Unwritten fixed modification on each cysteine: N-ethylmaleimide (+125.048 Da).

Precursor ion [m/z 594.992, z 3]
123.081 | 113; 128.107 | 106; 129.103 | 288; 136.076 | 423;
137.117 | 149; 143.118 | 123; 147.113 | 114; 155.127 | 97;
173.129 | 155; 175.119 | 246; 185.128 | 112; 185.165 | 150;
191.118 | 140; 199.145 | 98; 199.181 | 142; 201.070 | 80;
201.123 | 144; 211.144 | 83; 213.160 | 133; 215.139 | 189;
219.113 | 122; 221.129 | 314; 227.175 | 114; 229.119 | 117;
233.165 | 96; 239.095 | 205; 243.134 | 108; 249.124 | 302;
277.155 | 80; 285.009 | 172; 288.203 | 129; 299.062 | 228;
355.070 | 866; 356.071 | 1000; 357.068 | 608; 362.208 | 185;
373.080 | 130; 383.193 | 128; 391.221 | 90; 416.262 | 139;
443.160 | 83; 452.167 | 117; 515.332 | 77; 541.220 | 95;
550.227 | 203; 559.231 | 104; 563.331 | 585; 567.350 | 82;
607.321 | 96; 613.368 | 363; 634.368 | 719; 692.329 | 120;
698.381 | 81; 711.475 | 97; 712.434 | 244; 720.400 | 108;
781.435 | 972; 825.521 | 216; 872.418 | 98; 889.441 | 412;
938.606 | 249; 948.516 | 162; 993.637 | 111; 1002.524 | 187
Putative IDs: {"FKELNADAIFAFQLR": "99%"}
Modifications: none | Chemical formula: C84H127N21O22 | Monoisotopic mass: 1781.9465 Da | Share of listed intensity explained: 26% | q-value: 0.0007 | Measured neutral mass: 1781.954 Da
Ions assigned: y1 at 175.119; y2 at 288.203; y3 at 416.262; y4 at 563.331; y5 at 634.368; y6 at 781.435; y6²⁺ at 391.221; b8 at 889.441; b9 at 1002.524; b8-NH3 at 872.418

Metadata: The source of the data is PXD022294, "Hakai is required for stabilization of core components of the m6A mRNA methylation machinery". Sample organism: Drosophila melanogaster. Sample conditions: strain: S2R+; material: cells; silac mix: Hakai knockdown (heavy) vs lacZ control knockdown (light), forward. Digestion of the proteins employed trypsin. Setup: Q Exactive Plus, HCD.